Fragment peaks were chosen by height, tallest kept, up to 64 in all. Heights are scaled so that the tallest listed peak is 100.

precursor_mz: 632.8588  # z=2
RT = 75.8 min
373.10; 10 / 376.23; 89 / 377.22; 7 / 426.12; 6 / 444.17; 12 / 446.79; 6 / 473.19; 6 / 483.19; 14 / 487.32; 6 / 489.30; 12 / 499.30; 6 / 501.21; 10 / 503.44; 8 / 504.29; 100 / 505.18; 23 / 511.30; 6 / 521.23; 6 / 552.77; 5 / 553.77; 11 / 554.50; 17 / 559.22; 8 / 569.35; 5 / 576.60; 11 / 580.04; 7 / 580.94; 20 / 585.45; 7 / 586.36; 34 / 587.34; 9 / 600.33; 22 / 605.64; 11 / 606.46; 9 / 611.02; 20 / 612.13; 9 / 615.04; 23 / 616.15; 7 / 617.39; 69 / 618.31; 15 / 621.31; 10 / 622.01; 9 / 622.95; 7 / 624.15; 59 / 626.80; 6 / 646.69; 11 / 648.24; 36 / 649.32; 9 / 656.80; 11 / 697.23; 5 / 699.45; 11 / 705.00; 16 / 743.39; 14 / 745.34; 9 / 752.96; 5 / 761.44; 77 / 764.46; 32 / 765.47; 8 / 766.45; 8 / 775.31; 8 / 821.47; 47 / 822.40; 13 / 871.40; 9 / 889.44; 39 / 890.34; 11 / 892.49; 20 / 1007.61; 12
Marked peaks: b4 373.10, y1 376.23, y1 13C 377.22, b5-H2O 426.12, b5 444.17, y6^2 446.79, a6 473.19, b6-H2O 483.19, y2-NH3 487.32, b6 501.21, y2 504.29, y2 13C 505.18, y8^2 553.77, y3-NH3 600.33, y3 617.39, y3 13C 618.31, precursor-H2O^2 624.15, b7 648.24, b7 13C 649.32, b8-H2O 743.39, b8 761.44, y4 764.46, y4 13C 765.47, y5 821.47, y5 13C 822.40, b9-H2O 871.40, b9 889.44, b9 13C 890.34, y6 892.49, y7 1007.61
Possible sequences:
1. SAVDAGFLQK[TMT6plex] (99%)
Modifications: a TMT 6/10/11-plex tag on K10
Calculated monoisotopic mass: 1263.7026 Da
Mass error: +0.4 ppm
Backbone bonds with an ion: 8 of 9
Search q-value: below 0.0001
Protein match: Dopamine beta-hydroxylase (DBH, P09172)
Organism: Homo sapiens
Precursor neutral mass: 1263.703 Da

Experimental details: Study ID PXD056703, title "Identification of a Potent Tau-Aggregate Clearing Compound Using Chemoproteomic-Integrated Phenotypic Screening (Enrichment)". The sample material stems from Homo sapiens. Sample details: strain: SH-SY5Y; material: cell lysate; extract: streptavidin enrichment of probe-labelled proteins. Digested with trypsin. Instrument = Orbitrap Fusion Lumos; fragmentation = CID. Fragments were measured at unit resolution, so match them within 0.5 m/z.